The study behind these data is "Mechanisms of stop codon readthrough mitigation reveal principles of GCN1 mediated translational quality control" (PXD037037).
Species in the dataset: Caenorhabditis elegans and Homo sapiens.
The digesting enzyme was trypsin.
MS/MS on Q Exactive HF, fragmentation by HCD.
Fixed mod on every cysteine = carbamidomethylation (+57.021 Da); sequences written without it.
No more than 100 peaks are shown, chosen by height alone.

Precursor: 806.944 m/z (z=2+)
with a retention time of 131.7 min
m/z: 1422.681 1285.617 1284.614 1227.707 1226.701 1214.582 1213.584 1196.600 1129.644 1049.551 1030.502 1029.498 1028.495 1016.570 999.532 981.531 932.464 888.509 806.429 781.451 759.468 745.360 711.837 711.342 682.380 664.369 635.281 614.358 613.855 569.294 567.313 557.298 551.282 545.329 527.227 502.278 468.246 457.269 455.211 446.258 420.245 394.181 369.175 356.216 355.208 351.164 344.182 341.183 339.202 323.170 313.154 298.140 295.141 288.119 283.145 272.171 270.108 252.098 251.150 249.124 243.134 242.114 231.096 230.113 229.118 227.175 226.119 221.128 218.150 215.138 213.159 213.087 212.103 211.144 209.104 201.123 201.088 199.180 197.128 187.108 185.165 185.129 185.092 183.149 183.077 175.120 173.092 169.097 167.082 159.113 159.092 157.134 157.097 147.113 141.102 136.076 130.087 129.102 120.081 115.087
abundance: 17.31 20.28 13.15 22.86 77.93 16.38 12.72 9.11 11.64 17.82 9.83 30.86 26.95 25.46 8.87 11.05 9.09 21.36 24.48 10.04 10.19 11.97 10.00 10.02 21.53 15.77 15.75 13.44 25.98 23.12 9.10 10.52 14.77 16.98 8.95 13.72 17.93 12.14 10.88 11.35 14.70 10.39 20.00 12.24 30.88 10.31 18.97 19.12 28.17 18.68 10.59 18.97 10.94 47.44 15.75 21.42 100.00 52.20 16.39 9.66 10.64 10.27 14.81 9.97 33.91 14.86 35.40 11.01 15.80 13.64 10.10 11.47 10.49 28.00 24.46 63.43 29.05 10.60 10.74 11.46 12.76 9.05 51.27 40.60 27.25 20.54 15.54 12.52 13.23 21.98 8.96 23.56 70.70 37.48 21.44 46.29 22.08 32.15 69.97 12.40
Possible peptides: {"EASVPLQETIVEAVK": "firm"}
Formula: C71H121N17O25; Theoretical neutral mass: 1611.8720 Da; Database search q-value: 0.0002; Measured neutral mass: 1611.873 Da; Stretches of unproven order: E1-A2, T9-I10, E12-V14
Marked peaks:
| m/z | ion |
|---|---|
| 270.108 | b3-H2O+ |
| 1226.701 | y11+ |
| 288.119 | b3+ |
| 147.113 | y1+ |
| 129.102 | y1-H2O+ |
| 201.088 | b2+ |
| 339.202 | internal PLQ |
| 183.077 | b2-H2O+ |
| 613.855 | y11++ |
| 1016.570 | y9+ |
| 569.294 | internal PLQET |
| 1227.707 | y11+ isotope |
| 130.087 | y1-NH3+ |
| 682.380 | internal PLQETI |
| 888.509 | y8+ |
| 369.175 | b4-H2O+ |
| 344.182 | internal ETI |
| 468.246 | internal PLQE |
| 545.329 | y5+ |
| 173.092 | a2+ |
| 614.358 | y11++ isotope |
| 1129.644 | y10+ |
| 446.258 | y4+ |
| 759.468 | y7+ |
| 999.532 | y9-NH3+ |
Probable second peptide in the scan: SPQTEIILLHAGQPWNEFHAK, charge 3, m/z 806.09; its peaks: b2+ 185.092, y2+ 218.150, b3+ 313.154, y3+ 355.208, y4+ 502.278, y6+ 745.360, y8+ 1028.495, y10+ 1213.584, y11+ 1284.614